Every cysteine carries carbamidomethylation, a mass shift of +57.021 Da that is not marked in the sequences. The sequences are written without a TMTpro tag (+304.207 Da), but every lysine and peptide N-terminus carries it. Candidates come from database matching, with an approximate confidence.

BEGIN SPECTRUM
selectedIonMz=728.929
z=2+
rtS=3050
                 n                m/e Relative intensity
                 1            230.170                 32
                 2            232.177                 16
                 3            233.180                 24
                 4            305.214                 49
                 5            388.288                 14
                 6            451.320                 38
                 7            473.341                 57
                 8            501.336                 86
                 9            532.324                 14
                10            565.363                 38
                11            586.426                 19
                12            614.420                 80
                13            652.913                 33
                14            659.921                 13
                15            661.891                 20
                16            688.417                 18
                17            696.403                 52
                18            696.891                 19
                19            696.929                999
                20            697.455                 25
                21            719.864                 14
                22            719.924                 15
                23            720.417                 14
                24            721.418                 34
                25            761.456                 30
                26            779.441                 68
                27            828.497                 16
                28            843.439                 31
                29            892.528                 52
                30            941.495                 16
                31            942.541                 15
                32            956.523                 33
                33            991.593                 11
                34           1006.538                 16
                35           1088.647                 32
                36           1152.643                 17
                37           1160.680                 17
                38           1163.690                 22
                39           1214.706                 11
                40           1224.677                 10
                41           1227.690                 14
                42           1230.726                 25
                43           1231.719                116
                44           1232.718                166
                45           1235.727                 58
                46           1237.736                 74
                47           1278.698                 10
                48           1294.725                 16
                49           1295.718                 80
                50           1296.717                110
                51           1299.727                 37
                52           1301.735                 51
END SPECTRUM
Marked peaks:
- y1 +K, 451.320
- y2 +N, 565.363
- y3 +M, 696.403
- y4 +M[+15.9949], 843.439
- y5 +L, 956.523
- b2 +PV, 501.336
- b3 +L, 614.420
- b4 +M[+15.9949], 761.456
- b6 +MN, 1006.538
- y4-CH4SO, 779.441
- y5-CH4SO, 892.528
- y6-CH4SO, 991.593
- b4-CH4SO, 697.455
- b5-CH4SO, 828.497
- b6-CH4SO, 942.541
- a2, 473.341
- a3, 586.426
- prec-CH4SO++, 696.929
- prec-H2O++, 719.924
- prec-NH3++, 720.417
- tag ion, 305.214
Proposed sequence: PVLM[+15.9949]MNK
Confidence in the match: confident
Calculated monoisotopic mass: 1455.8439 Da; Backbone bonds with an ion: 5 of 6; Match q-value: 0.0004; Protein's organism: Mus musculus; Observed mass: 1455.843 Da

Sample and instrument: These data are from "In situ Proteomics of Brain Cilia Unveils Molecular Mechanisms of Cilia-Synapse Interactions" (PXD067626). The sample analysed here came from Mus musculus. Sample details: extract: streptavidin-enriched biotinylated proteins; fraction: fraction 11. The protein sample was treated with trypsin for digestion. Peptide fragmentation: HCD.